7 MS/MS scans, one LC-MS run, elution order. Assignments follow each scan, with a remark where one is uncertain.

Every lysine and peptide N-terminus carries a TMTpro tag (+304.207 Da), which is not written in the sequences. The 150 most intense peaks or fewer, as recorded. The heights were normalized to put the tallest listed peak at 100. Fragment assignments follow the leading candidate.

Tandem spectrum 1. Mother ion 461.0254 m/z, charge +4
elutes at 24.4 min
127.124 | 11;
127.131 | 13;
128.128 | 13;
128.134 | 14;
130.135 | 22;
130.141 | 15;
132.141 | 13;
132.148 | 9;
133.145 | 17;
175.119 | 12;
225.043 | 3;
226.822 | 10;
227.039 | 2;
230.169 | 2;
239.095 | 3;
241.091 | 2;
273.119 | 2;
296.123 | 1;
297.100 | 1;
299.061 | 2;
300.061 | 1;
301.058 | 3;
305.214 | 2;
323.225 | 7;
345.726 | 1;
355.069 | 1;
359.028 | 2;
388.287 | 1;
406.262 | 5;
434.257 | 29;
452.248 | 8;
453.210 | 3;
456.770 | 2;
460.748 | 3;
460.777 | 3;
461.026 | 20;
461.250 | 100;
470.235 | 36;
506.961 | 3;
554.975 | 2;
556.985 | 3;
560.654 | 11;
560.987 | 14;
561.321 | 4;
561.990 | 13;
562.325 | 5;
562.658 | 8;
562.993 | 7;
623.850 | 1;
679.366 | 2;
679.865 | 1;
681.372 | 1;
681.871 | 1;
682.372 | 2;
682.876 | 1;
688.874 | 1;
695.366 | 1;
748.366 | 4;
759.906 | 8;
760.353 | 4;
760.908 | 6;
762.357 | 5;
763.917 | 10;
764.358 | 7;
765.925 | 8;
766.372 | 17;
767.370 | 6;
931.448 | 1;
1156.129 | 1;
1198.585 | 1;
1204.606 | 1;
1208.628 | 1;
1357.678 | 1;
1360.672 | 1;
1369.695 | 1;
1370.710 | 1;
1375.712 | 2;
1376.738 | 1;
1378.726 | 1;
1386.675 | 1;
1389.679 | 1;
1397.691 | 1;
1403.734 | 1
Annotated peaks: no ion series assigned
Candidate sequences: unknown

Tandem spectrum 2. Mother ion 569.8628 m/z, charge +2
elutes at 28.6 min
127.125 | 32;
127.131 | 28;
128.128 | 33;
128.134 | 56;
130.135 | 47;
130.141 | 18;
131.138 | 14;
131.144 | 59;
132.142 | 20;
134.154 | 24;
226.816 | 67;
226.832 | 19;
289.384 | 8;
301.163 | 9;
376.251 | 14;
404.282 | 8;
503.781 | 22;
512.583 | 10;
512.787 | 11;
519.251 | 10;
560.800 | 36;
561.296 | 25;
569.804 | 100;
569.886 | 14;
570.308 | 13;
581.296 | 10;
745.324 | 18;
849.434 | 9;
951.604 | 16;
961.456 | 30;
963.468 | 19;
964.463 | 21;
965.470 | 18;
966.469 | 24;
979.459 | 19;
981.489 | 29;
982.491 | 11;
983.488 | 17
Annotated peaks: no ion series assigned
Candidate sequences: no confident match

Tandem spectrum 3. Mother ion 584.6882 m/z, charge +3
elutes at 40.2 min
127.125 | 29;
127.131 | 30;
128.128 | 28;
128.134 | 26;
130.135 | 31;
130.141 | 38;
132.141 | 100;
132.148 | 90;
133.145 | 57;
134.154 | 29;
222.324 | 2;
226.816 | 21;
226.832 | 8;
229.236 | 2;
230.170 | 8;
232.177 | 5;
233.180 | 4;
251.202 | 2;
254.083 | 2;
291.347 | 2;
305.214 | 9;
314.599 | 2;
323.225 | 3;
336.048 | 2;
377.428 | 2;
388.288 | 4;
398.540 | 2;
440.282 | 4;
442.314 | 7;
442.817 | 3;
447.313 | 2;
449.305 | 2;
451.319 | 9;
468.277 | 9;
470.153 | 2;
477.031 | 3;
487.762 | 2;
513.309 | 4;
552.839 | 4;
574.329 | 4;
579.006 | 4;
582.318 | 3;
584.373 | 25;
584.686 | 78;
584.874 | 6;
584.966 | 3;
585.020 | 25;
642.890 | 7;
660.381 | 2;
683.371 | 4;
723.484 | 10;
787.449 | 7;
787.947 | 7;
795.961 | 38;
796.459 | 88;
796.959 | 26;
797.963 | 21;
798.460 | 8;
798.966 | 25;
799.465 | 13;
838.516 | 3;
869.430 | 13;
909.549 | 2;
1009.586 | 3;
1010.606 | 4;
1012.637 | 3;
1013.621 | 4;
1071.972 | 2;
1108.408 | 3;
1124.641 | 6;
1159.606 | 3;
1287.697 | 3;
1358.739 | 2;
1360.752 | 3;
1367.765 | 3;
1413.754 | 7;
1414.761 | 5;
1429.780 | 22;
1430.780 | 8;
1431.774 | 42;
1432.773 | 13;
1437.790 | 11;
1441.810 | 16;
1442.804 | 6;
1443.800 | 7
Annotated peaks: [(451.319, "y1 +K"), (442.314, "y2 2+ +K"), (642.890, "y6 2+"), (468.277, "b1 +Y"), (582.318, "b2 +N"), (683.371, "b3 +T"), (869.430, "b5 +AD"), (440.282, "a1"), (579.006, "precursor-NH3 3+"), (584.686, "precursor 3+"), (305.214, "tag ion"), (127.125, "tag reporter"), (127.131, "tag reporter"), (128.128, "tag reporter"), (128.134, "tag reporter"), (130.135, "tag reporter"), (130.141, "tag reporter"), (132.141, "tag reporter"), (132.148, "tag reporter"), (133.145, "tag reporter"), (134.154, "tag reporter"), (442.817, "y2 2+ M+1"), (585.020, "precursor 3+ M+1")]
Candidate sequences:
  YNTADKK	75%

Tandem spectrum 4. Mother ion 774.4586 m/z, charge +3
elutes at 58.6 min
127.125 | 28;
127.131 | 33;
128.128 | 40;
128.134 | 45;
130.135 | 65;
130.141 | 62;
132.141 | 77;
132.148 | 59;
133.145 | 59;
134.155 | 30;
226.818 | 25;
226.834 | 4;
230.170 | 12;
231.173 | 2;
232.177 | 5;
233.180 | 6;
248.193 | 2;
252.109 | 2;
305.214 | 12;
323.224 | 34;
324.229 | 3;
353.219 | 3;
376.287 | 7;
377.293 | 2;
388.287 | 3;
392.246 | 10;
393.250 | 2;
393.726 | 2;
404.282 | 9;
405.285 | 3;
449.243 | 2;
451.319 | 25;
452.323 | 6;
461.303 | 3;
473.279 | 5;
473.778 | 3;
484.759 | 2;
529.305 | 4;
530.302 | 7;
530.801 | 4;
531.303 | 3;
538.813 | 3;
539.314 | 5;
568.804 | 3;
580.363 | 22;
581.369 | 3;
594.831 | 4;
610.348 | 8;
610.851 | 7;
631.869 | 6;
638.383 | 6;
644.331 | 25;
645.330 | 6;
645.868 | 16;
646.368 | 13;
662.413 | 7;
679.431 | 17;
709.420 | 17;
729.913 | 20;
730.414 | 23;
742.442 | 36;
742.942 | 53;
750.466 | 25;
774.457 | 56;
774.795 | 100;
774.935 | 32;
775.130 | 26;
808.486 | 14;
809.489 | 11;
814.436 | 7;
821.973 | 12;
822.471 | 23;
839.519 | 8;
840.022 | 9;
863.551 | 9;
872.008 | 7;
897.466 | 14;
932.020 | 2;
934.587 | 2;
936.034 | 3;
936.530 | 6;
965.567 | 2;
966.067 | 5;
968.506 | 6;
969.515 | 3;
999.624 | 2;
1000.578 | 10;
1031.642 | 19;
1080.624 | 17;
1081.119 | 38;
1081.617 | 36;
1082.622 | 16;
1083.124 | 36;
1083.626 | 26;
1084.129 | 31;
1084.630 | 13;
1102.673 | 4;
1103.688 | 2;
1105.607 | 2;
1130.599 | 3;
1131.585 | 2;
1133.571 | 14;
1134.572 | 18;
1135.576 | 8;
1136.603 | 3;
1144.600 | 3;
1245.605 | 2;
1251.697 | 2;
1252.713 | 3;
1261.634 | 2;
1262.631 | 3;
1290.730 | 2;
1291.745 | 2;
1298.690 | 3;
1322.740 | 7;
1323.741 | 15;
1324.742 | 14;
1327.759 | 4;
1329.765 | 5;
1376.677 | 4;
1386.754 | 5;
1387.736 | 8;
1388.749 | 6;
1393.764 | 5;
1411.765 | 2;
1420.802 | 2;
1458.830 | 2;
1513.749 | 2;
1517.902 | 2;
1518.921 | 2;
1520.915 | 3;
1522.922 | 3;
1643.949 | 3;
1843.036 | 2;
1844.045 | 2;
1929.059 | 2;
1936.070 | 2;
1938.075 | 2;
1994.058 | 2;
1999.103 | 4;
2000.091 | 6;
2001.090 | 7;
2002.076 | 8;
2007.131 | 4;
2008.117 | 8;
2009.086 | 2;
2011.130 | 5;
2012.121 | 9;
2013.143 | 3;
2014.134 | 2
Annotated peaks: no ion series assigned
Candidate sequences: no confident match

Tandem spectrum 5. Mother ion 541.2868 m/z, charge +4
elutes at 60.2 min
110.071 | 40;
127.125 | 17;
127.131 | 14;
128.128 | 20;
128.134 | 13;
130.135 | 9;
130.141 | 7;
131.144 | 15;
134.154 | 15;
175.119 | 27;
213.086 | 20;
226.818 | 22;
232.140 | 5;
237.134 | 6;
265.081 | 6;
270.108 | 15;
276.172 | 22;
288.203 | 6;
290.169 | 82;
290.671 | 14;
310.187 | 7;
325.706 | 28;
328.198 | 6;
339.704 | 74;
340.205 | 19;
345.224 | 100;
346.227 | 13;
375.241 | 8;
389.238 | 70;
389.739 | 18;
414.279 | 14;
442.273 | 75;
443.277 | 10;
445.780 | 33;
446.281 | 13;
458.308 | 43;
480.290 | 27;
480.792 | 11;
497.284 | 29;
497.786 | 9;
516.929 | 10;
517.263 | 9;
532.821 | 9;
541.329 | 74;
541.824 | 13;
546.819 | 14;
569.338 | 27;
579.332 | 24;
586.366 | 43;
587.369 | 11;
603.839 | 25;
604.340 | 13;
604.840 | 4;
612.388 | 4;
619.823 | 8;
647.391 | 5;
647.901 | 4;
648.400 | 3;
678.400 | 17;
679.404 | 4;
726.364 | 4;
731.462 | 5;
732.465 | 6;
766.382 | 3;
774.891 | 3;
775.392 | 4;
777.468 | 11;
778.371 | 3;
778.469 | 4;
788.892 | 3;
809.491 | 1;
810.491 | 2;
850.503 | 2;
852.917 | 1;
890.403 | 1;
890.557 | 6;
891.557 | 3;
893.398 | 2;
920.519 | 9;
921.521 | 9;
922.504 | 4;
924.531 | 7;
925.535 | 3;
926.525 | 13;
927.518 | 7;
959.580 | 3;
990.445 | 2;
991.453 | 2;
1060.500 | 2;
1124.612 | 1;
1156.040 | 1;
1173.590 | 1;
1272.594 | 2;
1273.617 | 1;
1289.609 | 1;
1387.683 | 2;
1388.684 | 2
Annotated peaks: no ion series assigned
Candidate sequences: unassigned

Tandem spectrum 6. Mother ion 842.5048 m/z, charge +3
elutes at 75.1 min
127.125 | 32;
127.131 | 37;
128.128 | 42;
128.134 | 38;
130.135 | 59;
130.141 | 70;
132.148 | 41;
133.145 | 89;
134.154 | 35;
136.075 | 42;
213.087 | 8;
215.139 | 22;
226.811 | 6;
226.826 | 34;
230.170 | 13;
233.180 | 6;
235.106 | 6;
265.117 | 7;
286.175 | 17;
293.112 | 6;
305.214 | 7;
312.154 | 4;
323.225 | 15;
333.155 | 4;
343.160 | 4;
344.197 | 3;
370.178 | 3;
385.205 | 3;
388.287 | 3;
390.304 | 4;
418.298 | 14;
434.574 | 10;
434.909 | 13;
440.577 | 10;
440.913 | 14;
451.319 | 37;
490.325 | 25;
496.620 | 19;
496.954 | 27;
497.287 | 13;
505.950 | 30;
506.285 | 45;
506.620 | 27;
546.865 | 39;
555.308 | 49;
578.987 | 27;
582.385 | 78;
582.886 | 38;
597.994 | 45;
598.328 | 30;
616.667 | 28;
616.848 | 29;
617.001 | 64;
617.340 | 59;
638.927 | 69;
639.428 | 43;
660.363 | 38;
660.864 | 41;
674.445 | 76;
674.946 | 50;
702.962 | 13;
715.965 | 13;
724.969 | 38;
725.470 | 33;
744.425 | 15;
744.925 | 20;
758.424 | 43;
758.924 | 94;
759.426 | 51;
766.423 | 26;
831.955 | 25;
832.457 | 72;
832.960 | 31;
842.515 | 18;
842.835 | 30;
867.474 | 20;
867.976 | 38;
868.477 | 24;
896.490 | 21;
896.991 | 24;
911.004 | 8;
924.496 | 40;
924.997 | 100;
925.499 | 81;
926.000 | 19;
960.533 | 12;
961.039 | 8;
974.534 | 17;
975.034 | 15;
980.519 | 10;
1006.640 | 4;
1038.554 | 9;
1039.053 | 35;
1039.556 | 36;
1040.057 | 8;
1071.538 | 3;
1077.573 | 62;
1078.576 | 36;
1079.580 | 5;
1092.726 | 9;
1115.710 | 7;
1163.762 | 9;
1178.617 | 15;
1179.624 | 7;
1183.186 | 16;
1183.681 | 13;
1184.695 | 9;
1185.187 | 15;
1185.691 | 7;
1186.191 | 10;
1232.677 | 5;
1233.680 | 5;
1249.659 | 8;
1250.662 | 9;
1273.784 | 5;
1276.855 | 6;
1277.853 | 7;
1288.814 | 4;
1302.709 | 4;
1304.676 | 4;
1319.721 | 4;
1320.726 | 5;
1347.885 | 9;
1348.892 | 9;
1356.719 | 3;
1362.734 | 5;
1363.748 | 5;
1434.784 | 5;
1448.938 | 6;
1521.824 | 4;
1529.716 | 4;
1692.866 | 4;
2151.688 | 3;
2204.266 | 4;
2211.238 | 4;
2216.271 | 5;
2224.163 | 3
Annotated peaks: [(451.319, "y1 +K"), (766.423, "y4 +DEA"), (980.519, "y6 +DV"), (1077.573, "y7 +P"), (1178.617, "y8 +T"), (1249.659, "y9 +A"), (1362.734, "y10 +L"), (418.298, "b1 +I"), (490.325, "b3 2+ +KE"), (1092.726, "b4 +L"), (546.865, "b4 2+"), (1163.762, "b5 +A"), (582.385, "b5 2+"), (1276.855, "b6 +L"), (638.927, "b6 2+"), (1347.885, "b7 +A"), (674.445, "b7 2+"), (1448.938, "b8 +T"), (724.969, "b8 2+"), (715.965, "b8-H2O 2+"), (390.304, "a1"), (286.175, "internal-LAT"), (312.154, "internal-PDV"), (305.214, "tag ion"), (127.125, "tag reporter"), (127.131, "tag reporter"), (128.128, "tag reporter"), (128.134, "tag reporter"), (130.135, "tag reporter"), (130.141, "tag reporter"), (132.148, "tag reporter"), (133.145, "tag reporter"), (134.154, "tag reporter"), (582.886, "b5 2+ M+1"), (639.428, "b6 2+ M+1"), (674.946, "b7 2+ M+1"), (725.470, "b8 2+ M+1"), (1078.576, "y7 M+1"), (1079.580, "y7 M+2"), (1179.624, "y8 M+1"), (1250.662, "y9 M+1"), (1277.853, "b6 M+1"), (1348.892, "b7 M+1"), (1363.748, "y10 M+1")]
Candidate sequences:
  IKELALATPDVDEAK	99%

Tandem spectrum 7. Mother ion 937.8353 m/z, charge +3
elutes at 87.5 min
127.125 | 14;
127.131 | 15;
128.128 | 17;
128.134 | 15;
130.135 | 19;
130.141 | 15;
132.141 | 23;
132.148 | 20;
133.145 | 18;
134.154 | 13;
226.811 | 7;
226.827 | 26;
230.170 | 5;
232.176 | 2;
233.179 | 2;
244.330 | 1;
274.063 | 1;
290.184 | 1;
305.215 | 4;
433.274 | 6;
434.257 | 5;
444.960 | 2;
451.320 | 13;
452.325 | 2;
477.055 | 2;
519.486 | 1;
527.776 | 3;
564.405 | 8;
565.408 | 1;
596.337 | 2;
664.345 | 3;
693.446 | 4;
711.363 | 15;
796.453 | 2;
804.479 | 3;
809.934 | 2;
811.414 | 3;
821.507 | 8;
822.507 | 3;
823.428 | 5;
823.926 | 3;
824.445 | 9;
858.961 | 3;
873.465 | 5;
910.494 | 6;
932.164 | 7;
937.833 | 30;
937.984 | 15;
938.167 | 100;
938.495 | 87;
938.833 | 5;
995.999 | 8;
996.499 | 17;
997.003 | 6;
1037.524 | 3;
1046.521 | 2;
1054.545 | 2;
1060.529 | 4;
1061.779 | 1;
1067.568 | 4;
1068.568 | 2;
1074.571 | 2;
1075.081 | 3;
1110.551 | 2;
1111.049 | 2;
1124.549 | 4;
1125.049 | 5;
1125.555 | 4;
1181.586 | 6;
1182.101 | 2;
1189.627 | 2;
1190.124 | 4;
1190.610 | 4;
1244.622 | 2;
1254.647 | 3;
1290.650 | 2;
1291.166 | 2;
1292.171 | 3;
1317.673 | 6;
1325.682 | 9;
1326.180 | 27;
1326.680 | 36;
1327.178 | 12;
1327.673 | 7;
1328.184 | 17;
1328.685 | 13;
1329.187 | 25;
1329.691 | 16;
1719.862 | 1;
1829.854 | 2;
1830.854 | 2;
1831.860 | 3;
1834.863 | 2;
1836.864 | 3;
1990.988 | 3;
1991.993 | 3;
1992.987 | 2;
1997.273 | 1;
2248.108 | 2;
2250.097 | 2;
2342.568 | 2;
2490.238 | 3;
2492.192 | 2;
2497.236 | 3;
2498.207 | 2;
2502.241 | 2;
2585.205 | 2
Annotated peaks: [(451.320, "y1 +K"), (564.405, "y2 +L"), (693.446, "y3 +E"), (821.507, "y4 +Q"), (1067.568, "y6 +MD"), (1074.571, "y15 2+"), (1189.627, "y17 2+ +TE"), (434.257, "b1 +E"), (664.345, "b3 +TE"), (811.414, "b4 +F"), (1054.545, "b6 +SR"), (527.776, "b6 2+"), (823.428, "b11 2+"), (1990.988, "b14 +VMD"), (995.999, "b14 2+"), (2248.108, "b16 +QE"), (1124.549, "b16 2+"), (804.479, "y4-NH3"), (1037.524, "b6-NH3"), (932.164, "precursor-NH3 3+"), (937.833, "precursor 3+"), (305.215, "tag ion"), (127.125, "tag reporter"), (127.131, "tag reporter"), (128.128, "tag reporter"), (128.134, "tag reporter"), (130.135, "tag reporter"), (130.141, "tag reporter"), (132.141, "tag reporter"), (132.148, "tag reporter"), (133.145, "tag reporter"), (134.154, "tag reporter"), (452.325, "y1 M+1"), (565.408, "y2 M+1"), (822.507, "y4 M+1"), (823.926, "b11 2+ M+1"), (996.499, "b14 2+ M+1"), (997.003, "b14 2+ M+2"), (1068.568, "y6 M+1"), (1075.081, "y15 2+ M+1"), (1125.049, "b16 2+ M+1"), (1125.555, "b16 2+ M+2"), (1190.124, "y17 2+ M+1"), (1991.993, "b14 M+1"), (1992.987, "b14 M+2")]
Candidate sequences:
  ETEFSRPLFFSVMDQELK	99%

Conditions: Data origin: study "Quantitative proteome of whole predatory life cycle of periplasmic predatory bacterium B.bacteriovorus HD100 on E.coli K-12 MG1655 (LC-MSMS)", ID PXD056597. Organism: Bdellovibrio bacteriovorus HD100. Sample details: strain: HD100 and K-12 MG1655; material: cell pellet; genotype: wild type; medium: Ca/HEPES buffer. The protease used was trypsin. Run on Orbitrap Fusion Lumos.